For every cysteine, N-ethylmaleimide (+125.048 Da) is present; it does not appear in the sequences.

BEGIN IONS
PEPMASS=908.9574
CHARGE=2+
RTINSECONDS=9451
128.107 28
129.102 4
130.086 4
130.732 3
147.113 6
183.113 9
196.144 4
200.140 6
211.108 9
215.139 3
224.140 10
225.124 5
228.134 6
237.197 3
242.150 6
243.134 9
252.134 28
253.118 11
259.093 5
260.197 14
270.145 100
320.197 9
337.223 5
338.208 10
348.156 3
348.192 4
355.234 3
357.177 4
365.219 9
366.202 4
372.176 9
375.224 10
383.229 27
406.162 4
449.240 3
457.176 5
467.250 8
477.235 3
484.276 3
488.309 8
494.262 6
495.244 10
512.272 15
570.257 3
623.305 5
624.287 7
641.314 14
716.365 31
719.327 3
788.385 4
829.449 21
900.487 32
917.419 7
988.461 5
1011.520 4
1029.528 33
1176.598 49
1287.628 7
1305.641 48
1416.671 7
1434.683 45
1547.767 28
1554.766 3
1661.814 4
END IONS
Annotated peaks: no assignments
Match: unassigned

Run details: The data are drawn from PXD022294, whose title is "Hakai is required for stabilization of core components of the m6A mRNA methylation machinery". The biological source of the sample is Drosophila melanogaster. The sample: strain: S2R+; material: cells; silac mix: Hakai knockdown (heavy) vs lacZ control knockdown (light), forward. Protease for the digest: trypsin. Instrument = Q Exactive Plus; fragmentation = HCD.